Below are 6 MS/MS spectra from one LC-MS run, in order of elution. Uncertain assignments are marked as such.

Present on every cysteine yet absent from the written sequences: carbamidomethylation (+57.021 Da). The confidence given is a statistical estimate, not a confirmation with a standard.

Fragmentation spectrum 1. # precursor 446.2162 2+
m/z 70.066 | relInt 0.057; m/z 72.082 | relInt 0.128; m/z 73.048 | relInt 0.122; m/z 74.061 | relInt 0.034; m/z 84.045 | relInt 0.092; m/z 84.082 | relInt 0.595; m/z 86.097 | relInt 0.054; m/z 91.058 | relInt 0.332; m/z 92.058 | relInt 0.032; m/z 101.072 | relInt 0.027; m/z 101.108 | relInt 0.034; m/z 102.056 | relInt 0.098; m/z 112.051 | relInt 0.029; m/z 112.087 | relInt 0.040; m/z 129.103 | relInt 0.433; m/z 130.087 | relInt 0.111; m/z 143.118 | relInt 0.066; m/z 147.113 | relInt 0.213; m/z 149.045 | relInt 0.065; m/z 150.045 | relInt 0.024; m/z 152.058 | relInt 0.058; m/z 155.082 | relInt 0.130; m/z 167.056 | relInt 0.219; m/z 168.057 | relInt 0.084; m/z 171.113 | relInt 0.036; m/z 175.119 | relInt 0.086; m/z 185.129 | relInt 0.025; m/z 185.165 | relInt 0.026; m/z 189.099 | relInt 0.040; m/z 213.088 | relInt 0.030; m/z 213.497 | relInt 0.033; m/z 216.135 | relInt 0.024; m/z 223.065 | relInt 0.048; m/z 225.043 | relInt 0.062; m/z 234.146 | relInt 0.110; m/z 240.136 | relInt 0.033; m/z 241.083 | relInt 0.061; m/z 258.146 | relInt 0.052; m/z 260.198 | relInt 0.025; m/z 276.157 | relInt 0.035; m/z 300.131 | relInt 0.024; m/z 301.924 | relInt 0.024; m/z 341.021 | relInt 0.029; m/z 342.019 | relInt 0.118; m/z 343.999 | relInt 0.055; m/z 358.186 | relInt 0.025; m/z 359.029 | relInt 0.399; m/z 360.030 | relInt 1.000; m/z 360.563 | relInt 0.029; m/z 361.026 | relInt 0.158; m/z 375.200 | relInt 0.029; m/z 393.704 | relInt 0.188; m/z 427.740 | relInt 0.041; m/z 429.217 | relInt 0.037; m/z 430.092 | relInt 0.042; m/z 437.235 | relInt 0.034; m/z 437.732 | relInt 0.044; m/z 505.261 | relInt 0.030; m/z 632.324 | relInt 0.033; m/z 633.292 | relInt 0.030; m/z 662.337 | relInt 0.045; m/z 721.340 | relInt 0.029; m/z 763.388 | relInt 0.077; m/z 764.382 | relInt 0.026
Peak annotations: -
Proposed peptide: none found

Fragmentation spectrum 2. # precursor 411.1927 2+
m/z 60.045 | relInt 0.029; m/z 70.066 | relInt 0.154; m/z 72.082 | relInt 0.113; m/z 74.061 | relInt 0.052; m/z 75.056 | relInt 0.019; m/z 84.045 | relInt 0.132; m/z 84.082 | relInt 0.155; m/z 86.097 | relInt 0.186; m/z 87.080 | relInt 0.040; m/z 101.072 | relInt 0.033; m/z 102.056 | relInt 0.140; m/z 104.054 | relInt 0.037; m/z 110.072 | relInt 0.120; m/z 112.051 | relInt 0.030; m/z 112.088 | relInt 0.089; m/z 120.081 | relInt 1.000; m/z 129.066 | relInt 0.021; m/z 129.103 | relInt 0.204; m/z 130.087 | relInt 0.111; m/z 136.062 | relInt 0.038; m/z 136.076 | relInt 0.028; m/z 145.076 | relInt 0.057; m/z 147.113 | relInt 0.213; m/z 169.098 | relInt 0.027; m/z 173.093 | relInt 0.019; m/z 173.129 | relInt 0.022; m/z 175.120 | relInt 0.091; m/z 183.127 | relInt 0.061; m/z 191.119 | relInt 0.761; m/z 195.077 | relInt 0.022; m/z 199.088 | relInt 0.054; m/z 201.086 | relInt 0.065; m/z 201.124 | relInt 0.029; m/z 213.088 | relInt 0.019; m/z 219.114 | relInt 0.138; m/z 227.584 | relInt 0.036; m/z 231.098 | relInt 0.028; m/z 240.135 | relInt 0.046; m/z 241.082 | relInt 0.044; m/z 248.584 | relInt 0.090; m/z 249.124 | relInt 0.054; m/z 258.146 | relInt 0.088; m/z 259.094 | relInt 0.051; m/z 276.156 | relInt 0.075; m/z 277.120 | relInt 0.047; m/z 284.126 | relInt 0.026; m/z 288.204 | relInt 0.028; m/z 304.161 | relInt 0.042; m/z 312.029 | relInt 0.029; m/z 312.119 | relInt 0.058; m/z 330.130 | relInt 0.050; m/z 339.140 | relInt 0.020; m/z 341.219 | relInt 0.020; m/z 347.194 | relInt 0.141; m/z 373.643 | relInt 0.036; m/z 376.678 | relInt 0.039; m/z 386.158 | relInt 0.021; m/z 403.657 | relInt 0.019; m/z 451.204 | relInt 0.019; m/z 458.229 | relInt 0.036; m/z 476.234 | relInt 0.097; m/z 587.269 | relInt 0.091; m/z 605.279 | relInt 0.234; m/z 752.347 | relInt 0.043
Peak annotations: -
Proposed peptide: unknown

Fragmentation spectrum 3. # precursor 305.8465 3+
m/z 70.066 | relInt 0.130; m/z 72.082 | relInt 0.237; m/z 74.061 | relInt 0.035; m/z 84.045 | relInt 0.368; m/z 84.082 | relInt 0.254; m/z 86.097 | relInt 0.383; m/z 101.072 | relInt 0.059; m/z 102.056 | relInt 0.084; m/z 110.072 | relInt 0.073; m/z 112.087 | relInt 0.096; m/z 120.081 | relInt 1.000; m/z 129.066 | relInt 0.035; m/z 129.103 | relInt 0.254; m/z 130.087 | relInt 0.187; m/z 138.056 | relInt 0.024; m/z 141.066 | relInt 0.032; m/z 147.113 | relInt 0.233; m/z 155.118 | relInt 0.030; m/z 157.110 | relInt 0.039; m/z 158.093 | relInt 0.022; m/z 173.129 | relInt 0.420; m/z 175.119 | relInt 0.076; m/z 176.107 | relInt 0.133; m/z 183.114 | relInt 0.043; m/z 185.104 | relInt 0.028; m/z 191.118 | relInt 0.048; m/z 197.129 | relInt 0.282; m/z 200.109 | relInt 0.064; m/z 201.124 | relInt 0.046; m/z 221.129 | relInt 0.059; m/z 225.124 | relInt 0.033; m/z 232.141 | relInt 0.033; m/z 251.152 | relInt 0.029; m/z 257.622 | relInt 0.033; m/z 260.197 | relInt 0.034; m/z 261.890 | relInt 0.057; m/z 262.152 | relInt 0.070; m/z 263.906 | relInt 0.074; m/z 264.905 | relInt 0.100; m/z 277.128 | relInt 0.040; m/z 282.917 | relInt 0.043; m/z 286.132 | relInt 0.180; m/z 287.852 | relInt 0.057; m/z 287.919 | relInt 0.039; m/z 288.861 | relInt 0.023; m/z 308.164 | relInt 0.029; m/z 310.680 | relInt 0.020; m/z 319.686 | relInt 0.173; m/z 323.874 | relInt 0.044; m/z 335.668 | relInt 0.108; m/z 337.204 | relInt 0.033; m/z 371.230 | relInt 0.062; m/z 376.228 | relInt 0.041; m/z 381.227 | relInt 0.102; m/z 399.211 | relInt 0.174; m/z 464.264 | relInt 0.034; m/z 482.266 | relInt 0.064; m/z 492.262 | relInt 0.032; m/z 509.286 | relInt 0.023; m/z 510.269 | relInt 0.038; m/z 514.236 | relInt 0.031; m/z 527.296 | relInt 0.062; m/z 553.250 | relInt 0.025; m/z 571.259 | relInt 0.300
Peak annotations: -
Proposed peptide: unidentified

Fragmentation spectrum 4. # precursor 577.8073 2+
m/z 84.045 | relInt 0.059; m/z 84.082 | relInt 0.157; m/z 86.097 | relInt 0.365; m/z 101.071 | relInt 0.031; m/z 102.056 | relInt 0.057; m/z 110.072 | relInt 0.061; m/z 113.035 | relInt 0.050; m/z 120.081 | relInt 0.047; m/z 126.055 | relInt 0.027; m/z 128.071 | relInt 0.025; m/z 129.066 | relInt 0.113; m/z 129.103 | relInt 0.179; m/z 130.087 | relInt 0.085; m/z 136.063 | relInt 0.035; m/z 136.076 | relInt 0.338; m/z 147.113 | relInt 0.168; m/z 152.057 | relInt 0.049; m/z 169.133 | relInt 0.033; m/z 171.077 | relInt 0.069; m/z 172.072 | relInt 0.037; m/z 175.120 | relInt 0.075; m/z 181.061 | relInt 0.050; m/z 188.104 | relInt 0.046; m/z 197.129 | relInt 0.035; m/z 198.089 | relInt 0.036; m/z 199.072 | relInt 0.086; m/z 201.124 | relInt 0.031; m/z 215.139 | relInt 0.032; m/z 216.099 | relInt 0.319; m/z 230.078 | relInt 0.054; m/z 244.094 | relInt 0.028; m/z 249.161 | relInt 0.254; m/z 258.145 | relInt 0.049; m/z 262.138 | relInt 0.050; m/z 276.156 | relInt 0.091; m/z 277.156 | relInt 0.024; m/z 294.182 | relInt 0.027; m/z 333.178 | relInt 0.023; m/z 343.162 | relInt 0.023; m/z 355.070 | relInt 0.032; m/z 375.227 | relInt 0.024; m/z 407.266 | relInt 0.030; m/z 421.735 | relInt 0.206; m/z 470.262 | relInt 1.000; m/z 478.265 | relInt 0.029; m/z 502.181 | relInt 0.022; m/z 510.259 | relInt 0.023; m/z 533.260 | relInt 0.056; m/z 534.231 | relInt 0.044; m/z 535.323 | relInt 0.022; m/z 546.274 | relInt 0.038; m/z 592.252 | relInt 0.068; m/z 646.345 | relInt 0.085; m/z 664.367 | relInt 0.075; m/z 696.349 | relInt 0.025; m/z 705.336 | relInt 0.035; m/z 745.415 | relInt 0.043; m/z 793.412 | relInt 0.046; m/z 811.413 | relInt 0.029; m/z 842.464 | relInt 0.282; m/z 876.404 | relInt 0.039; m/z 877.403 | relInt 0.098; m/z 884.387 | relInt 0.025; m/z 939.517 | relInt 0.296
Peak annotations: -
Proposed peptide: unassigned

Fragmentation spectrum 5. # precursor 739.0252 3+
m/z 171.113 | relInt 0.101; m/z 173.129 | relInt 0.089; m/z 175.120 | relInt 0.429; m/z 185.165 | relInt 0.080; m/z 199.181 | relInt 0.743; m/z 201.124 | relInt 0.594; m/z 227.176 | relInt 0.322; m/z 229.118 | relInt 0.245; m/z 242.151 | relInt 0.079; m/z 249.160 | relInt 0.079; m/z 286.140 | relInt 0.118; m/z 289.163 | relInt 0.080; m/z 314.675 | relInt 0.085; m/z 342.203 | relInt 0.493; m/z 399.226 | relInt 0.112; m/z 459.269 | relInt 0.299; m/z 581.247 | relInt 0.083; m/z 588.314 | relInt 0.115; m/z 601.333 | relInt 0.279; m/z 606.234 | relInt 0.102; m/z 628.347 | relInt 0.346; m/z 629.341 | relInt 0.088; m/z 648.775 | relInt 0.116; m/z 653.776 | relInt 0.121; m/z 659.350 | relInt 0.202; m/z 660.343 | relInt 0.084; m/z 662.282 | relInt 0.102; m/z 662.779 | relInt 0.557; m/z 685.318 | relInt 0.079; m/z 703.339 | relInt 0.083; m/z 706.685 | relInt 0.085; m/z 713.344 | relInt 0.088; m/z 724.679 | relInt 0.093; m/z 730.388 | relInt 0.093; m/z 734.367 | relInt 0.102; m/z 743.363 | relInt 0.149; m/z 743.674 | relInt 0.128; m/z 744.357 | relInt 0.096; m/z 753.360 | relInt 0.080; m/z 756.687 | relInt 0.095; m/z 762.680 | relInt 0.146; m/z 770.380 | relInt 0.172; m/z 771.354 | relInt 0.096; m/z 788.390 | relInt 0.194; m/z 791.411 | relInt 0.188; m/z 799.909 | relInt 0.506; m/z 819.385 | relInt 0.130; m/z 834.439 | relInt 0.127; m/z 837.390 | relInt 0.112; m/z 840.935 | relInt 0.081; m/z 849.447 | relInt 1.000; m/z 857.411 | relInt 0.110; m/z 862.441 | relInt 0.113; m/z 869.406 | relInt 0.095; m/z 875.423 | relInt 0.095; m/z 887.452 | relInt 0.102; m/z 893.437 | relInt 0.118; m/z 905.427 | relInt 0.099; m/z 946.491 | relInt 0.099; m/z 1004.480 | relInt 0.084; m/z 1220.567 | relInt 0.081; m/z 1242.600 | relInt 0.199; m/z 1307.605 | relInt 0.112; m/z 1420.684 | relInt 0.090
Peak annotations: -
Proposed peptide: unidentified

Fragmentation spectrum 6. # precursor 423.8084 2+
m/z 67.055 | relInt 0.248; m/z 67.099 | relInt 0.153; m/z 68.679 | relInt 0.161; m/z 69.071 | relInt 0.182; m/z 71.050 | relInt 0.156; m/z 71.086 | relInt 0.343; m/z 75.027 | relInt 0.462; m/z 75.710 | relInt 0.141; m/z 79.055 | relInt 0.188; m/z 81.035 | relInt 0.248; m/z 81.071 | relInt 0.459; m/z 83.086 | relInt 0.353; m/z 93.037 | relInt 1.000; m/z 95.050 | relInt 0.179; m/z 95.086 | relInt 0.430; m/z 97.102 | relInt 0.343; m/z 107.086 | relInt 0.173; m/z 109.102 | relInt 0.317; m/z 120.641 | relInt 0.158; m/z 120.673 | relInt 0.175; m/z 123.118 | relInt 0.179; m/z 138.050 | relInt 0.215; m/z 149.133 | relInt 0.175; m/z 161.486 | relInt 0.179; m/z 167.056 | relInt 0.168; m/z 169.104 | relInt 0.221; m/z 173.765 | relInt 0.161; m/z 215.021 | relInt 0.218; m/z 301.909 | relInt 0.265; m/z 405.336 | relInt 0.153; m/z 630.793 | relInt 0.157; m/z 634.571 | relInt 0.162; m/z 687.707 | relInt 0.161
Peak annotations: -
Proposed peptide: none found

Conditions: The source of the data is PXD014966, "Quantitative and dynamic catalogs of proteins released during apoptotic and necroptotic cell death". Organism: Homo sapiens. Urea denaturation and sonication, DTT reduction, iodoacetamide alkylation, LysC/trypsin overnight digestion, C18 StageTip cleanup; label-free LC-MS/MS on Orbitrap instruments. Experimental condition: treatment: vehicle (DMSO); time: 7 h; method: label-free. Peptides were generated by digestion with trypsin. Fragmentation used: HCD.